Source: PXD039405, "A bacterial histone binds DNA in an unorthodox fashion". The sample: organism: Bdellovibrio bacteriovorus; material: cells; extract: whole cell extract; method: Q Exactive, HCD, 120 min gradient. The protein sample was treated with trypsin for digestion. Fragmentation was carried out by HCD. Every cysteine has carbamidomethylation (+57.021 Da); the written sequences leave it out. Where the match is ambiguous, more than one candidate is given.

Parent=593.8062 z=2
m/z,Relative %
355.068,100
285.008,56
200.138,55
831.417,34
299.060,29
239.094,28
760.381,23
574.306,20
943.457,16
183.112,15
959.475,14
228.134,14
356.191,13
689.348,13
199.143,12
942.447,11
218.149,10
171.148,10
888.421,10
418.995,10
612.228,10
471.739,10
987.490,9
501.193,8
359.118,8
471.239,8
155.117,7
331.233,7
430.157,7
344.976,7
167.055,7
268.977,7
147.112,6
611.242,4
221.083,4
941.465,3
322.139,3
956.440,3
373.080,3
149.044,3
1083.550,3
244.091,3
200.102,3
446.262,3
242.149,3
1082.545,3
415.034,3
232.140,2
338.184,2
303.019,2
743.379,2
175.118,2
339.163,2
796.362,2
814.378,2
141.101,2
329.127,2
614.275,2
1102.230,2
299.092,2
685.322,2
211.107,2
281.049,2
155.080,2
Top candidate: NLQAADQDIAK
Match probability: 0.99
Chemical formula: C49H83N15O19
Monoisotopic mass: 1185.5990 Da
Mass error: -0.9 ppm
Explained intensity: 35%
Cleavages seen: 8 of 10
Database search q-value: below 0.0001
Peaks accounted for: 147.112 (y1) | 200.138 (a2) | 211.107 (b2-NH3) | 218.149 (y2) | 228.134 (b2) | 331.233 (y3) | 338.184 (b3-H2O) | 339.163 (b3-NH3) | 356.191 (b3) | 359.118 (internal DQD) | 430.157 (internal ADQD) | 446.262 (y4) | 471.239 (y9-H2O++) | 689.348 (y6) | 760.381 (y7) | 831.417 (y8) | 941.465 (y9-H2O) | 942.447 (y9-NH3) | 959.475 (y9)